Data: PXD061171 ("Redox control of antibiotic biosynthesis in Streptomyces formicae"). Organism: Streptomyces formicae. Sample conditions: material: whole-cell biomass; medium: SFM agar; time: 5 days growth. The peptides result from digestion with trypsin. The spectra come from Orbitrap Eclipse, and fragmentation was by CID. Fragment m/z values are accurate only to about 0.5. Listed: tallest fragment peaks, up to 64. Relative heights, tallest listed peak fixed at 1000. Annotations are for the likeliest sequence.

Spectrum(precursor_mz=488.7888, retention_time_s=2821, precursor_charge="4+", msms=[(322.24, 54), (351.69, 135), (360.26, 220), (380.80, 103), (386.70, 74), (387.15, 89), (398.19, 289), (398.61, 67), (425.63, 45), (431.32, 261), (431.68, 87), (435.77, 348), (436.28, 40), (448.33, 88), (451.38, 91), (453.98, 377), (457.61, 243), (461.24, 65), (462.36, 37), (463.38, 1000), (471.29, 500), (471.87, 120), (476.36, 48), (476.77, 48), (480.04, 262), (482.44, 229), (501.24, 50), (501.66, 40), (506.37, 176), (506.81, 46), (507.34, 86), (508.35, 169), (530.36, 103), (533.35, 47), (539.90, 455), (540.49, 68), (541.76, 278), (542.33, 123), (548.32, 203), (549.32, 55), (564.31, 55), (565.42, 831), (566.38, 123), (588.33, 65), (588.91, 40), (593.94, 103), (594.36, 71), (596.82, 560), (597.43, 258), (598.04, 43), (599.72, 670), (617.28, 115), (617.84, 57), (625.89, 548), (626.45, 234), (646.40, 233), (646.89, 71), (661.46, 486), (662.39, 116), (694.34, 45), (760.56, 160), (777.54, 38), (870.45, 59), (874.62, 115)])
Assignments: y1 at 451.38, y2 at 508.35, y3 at 565.42, y6 at 870.45, y6 2+ at 435.77, y7 2+ at 471.29, y8 2+ at 539.90, y9 2+ at 596.82, y10 2+ at 646.40, b3 at 548.32, b4 at 661.46, b5 at 760.56, b6 at 874.62, b7 2+ at 506.37, b8 2+ at 541.76, b10 2+ at 625.89, b11 3+ at 463.38, b3-H2O at 530.36, b3 13C at 549.32, y3 13C at 566.38, b4 13C at 662.39
Best hit: (+304.21)-GVSIVNHAPAHGGK(+304.21)
Certainty: 99%
Mods: a TMTpro tag on the N-terminus and a TMTpro tag on K14
Elemental formula: C74[13C]14H144N22[15N]4O23
Error: +0.6 ppm
Explained intensity: 55%
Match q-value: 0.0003
Species: Streptomyces formicae
Precursor neutral mass: 1951.126 Da